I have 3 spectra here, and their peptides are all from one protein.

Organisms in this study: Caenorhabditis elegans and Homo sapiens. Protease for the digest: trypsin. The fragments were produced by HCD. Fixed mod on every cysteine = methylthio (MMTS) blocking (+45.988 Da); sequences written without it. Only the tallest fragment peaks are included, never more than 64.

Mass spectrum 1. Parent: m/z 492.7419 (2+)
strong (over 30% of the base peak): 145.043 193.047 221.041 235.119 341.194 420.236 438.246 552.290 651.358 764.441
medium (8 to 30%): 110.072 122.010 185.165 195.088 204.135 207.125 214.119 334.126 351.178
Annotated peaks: y2+ +GK at 204.135, y3+ +H at 341.194, y4+ +P at 438.246, y5+ +N at 552.290, y6+ +V at 651.358, y7+ +I at 764.441, b2+ +CA at 221.041, b3+ +I at 334.126, y4-H2O+ at 420.236, a1+ at 122.010, a2+ at 193.047, int(HG) at 195.088, int(PH-CO) at 207.125, int(VN) at 214.119, int(PH) at 235.119, imm(H) at 110.072
Putative peptide: CAIVNPHGK - secure, 99%

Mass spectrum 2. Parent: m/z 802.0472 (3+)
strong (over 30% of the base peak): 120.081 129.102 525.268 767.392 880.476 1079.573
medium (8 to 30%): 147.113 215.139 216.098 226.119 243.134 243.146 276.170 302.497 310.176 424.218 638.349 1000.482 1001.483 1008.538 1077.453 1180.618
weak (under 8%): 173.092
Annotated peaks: y1+ +K at 147.113, y2+ +Y at 310.176, y3+ +N at 424.218, y4+ +T at 525.268, y5+ +L at 638.349, y6+ +E at 767.392, y7+ +L at 880.476, y8+ +Q at 1008.538, y9+ +A at 1079.573, y10+ +T at 1180.618, b2+ +FK at 276.170, b10+ at 1077.453, y1-H2O+ at 129.102, int(TA) at 173.092, int(LT) at 215.139, int(TN) at 216.098, int(LE) at 243.134, imm(F) at 120.081
Putative peptide: FKTNDEGNGNFTAQLELTNYK - probable, 90%

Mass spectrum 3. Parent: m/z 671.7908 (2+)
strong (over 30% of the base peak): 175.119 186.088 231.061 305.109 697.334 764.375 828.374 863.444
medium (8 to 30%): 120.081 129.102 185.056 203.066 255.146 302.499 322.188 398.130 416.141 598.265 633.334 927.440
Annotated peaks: y1+ +R at 175.119, y2+ +F at 322.188, y4+ +M[Oxidation]E at 598.265, y5+ +V at 697.334, y6+ +M at 828.374, y7+ +V at 927.440, b2+ +DD at 231.061, b4+ +GQ at 416.141, y5-CH4SO+ at 633.334, y6-CH4SO+ at 764.375, y7-CH4SO+ at 863.444, b4-H2O+ at 398.130, a2+ at 203.066, int(GQ) at 186.088, imm(F) at 120.081
Putative peptide: DDGQVMVM[Oxidation]EFR - secure, 99%

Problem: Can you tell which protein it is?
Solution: Disorganized muscle protein 1 (dim-1, Q18066, Caenorhabditis elegans).

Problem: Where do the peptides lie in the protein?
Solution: CAIVNPHGK (399-407), DDGQVMVMEFR (434-444), FKTNDEGNGNFTAQLELTNYK (581-601).

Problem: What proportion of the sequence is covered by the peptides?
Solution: 6% of the sequence (41 out of 640 residues).